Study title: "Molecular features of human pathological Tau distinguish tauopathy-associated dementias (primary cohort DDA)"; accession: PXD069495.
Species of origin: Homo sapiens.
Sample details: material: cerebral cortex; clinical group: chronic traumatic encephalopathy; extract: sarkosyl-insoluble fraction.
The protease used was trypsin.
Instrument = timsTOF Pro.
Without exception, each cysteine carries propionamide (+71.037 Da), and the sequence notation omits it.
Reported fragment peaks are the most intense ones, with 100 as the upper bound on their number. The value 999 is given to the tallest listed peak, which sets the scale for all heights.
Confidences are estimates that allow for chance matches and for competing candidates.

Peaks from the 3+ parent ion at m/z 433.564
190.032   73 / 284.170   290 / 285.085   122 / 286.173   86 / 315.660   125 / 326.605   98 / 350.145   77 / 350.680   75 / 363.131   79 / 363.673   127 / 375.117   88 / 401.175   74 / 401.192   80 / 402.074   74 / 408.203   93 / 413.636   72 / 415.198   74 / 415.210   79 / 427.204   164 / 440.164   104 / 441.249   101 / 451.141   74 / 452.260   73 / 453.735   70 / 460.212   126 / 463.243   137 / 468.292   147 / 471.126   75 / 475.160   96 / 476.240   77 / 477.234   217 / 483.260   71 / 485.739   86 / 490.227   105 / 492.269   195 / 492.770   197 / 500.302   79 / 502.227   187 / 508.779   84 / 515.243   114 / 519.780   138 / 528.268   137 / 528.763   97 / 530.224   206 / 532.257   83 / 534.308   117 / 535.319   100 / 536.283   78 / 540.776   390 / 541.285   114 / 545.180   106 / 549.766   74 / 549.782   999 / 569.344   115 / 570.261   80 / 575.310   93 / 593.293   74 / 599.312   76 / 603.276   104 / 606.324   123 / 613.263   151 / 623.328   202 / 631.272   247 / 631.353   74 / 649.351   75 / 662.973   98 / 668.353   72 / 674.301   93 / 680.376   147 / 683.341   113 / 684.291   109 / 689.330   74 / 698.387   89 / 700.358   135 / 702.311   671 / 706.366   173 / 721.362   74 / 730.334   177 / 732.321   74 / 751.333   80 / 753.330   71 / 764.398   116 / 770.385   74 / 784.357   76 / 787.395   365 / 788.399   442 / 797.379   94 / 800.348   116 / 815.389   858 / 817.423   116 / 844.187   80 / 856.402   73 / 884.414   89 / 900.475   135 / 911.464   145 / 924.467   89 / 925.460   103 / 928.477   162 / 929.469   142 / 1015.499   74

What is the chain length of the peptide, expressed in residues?
Residue count: 11.

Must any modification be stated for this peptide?
The answer is no.

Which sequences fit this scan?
{"SLDREETAIHK": "99%"}

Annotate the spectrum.
y2: 284.170
internal DRE: 401.175
internal REE: 415.198
y4: 468.292
y8-H2O^2: 483.260
y8^2: 492.269
y8^2 iso1: 492.770
internal DREE: 530.224
y9-H2O^2: 540.776
y9^2: 549.782
y5: 569.344
y10^2: 606.324
y6-H2O: 680.376
y6: 698.387
b6: 730.334
b8-H2O: 884.414
b9: 1015.499